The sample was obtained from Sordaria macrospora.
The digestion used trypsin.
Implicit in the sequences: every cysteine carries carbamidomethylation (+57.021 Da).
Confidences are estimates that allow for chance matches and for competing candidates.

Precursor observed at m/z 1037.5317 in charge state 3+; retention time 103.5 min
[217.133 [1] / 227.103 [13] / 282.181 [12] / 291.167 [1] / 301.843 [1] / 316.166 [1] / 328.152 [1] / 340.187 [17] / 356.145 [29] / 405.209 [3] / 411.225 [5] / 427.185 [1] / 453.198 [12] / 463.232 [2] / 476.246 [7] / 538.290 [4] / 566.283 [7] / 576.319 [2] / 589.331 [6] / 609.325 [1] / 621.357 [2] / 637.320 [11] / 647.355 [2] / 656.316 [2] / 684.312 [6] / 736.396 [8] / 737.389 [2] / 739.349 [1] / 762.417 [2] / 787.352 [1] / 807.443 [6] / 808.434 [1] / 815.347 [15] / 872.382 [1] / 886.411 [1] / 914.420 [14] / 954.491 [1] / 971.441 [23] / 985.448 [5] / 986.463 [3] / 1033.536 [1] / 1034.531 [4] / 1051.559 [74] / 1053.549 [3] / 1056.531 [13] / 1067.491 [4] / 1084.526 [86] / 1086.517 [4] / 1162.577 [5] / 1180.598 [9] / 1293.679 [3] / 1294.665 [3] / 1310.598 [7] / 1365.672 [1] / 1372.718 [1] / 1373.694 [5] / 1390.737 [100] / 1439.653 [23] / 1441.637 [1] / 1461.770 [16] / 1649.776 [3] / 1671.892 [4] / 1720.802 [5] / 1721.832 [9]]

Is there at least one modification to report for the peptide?
Negative.

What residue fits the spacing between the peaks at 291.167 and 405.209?
It works out to 114.042, which fits asparagine (N) (residue mass 114.043).

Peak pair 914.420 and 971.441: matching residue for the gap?
The spacing of 57.021 matches glycine (G), whose residue mass is 57.021.

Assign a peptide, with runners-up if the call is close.
  VNGEFHMVGIPEEPLAPLEPFAFLANGSK (prob. 0.99)

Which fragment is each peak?
227.103: internal-PE | 282.181: internal-PLA | 291.167: y3 | 316.166: internal-PFA | 340.187: internal-IPE | 356.145: internal-PEE | 405.209: y4 | 411.225: internal-EPLA | 453.198: internal-PEEP | 463.232: internal-PFAF | 476.246: y5 | 566.283: internal-PEEPL | 576.319: internal-PFAFL | 589.331: y6 | 621.357: internal-PLAPLE | 637.320: internal-PEEPLA | 647.355: y12(2+) | 656.316: a6 | 684.312: b6 | 736.396: y7 | 787.352: a7 | 807.443: y8 | 815.347: b7 | 914.420: b8 | 954.491: y9 | 971.441: b9 | 1033.536: y10-18 | 1034.531: y10-17 | 1051.559: y10 | 1056.531: a10 | 1067.491: b10-17 | 1084.526: b10 | 1162.577: y11-18 | 1180.598: y11 | 1293.679: y12 | 1310.598: b12 | 1372.718: y13-18 | 1373.694: y13-17 | 1390.737: y13 | 1439.653: b13 | 1461.770: y14 | 1649.776: b15 | 1671.892: y16 | 1720.802: b16

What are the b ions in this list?
b6, b7, b8, b9, b10, b12, b13, b15 and b16.

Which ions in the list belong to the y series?
y3, y4, y5, y6, y7, y8, y9, y10, y11, y12, y13, y14 and y16.

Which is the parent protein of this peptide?
alcohol dehydrogenase (NADP(+)) (SMACR_03462, A0A8S8ZXN4), residues 267 to 295.

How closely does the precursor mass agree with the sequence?
The error is +4.8 ppm relative to the theoretical m/z of 1037.5267.